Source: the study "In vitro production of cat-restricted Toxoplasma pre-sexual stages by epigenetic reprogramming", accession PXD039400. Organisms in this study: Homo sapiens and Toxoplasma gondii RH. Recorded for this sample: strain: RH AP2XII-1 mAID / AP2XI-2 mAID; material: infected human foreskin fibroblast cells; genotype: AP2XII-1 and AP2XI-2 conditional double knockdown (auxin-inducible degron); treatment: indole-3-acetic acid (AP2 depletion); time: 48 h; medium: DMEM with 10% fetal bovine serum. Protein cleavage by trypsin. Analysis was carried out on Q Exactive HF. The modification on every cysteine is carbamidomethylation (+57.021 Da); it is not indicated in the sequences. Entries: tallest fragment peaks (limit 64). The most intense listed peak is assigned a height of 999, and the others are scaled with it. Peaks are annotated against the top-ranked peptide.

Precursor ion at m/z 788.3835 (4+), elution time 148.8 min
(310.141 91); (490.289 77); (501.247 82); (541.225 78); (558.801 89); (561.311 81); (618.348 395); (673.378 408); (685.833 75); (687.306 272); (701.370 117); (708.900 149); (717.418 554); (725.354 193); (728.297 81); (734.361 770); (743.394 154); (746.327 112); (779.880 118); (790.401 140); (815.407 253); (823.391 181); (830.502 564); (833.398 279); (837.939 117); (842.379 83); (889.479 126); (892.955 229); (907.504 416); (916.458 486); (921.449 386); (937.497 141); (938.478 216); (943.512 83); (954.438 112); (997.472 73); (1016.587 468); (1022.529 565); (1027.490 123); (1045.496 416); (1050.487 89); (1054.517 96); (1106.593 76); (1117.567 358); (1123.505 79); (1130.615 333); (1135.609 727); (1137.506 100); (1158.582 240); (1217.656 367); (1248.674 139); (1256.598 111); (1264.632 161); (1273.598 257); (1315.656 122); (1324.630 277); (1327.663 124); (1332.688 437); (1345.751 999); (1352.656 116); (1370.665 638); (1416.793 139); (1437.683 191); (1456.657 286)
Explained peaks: 310.14 -> internal-DPP, 501.25 -> y3, 558.80 -> b10-18(2+), 685.83 -> y11(2+), 701.37 -> y5, 725.35 -> y12-18(2+), 734.36 -> y12(2+), 815.41 -> y6, 833.40 -> b15-18(2+), 916.46 -> y7, 921.45 -> b8-17, 938.48 -> b8, 1027.49 -> y8-18, 1045.50 -> y8, 1117.57 -> b10-17, 1158.58 -> y9, 1256.60 -> y10-17, 1264.63 -> b11-17, 1273.60 -> y10, 1352.66 -> y11-18, 1370.67 -> y11
Rank 1: QVEAERPQPVFTEGDPPDLETNSLYYR
Chance of being right: 90%
Modified residues: none; Calculated monoisotopic mass: 3149.4942 Da; Share of listed intensity explained: 35%; Cleavages seen: 10 of 26; Source protein: Rhoptry protein 4 (ROP4, Q5Y808); Position in protein: 174-200
Probable co-eluting peptide: GSVDSNWIVGATLEK, 2+, precursor 788.41. Ions: 490.29 -> y4, 618.35 -> y6, 717.42 -> y7, 830.50 -> y8, 1016.59 -> y9, 1217.66 -> y11, 1332.69 -> y12